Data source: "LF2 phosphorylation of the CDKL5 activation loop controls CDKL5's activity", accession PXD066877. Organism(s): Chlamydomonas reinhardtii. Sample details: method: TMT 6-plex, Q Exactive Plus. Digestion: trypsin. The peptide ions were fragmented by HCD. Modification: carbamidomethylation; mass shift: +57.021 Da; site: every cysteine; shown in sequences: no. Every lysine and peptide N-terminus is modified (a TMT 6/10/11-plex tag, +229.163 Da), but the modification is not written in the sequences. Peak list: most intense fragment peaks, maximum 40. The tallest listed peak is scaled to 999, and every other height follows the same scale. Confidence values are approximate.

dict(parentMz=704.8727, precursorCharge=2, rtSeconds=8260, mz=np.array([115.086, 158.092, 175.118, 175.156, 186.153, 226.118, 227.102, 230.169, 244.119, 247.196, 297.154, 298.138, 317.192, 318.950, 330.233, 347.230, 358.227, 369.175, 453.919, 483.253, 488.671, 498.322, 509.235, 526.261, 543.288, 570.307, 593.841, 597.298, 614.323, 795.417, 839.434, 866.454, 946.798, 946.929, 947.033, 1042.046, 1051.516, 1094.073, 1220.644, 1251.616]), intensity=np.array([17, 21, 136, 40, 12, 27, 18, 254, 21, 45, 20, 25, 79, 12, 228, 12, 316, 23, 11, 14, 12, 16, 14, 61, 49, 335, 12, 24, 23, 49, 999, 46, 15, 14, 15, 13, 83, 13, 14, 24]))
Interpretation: QPDPQAPEAAR - 0.99
Molecular formula: C57[13C]4H98N17[15N]O20 | Theoretical neutral mass: 1407.7309 Da | Error: -0.1 ppm | Share of listed intensity explained: 89% | Bond coverage: 6 of 10 | Protein match: Uncharacterized protein (CHLRE_05g241900v5, A0A2K3DSJ4) | Organism: Chlamydomonas reinhardtii | Precursor neutral mass: 1407.731 Da
Peak annotations: [(175.118, "y1"), (317.192, "y3"), (543.288, "y5"), (614.323, "y6"), (839.434, "y8"), (1051.516, "y10"), (526.261, "y10 2+"), (358.227, "b1"), (570.307, "b3"), (795.417, "b5"), (866.454, "b6"), (158.092, "y1-NH3"), (597.298, "y6-NH3"), (330.233, "a1"), (226.118, "int PQ"), (227.102, "int PE"), (297.154, "int PQA"), (298.138, "int APE"), (369.175, "int APEA"), (509.235, "int PDPQA"), (230.169, "cleaved tag")]